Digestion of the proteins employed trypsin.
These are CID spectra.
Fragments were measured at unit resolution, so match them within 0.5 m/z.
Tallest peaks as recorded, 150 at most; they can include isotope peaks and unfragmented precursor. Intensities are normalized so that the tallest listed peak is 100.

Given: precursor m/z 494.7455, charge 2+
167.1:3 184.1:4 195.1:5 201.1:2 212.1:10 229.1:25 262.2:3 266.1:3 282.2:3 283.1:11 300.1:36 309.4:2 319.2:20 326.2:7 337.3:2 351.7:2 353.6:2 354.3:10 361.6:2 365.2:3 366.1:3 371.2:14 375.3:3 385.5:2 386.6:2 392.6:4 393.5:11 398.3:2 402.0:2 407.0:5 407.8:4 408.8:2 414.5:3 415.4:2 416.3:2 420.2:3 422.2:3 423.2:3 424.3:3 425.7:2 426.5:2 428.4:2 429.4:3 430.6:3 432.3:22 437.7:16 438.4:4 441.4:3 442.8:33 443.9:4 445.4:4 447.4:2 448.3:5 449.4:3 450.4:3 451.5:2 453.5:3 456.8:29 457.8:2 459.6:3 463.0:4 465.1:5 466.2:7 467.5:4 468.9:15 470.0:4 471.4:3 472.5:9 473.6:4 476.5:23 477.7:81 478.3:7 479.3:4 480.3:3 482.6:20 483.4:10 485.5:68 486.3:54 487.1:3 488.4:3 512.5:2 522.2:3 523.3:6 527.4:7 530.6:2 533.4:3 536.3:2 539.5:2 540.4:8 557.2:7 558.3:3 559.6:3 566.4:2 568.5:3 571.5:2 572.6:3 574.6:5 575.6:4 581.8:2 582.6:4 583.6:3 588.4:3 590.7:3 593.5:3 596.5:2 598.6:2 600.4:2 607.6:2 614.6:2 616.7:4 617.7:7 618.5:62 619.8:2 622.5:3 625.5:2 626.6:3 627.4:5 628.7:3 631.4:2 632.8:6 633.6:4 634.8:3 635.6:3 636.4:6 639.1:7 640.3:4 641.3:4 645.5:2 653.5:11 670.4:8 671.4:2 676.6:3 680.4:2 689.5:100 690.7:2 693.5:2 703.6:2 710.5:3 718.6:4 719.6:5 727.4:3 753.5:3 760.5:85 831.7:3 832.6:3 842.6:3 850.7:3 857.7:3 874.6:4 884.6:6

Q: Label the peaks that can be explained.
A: 262.2 [y2 +DK]; 319.2 [y3 +G]; 432.3 [y4 +I]; 618.5 [y5 +W]; 689.5 [y6 +A]; 760.5 [y7 +A]; 437.7 [y8^2 +N]; 229.1 [b2 +NN]; 300.1 [b3 +A]; 371.2 [b4 +A]; 670.4 [b6 +WI]; 727.4 [b7 +G]; 212.1 [b2-NH3]; 282.2 [b3-H2O]; 283.1 [b3-NH3]; 354.3 [b4-NH3]; 201.1 [a2]; 485.5 [precursor-H2O^2]

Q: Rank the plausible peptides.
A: NNAAWIGDK
Confidence: very strong, 99%
Other contenders: none

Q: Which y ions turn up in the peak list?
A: y2, y3, y4, y5, y6, y7 and y8.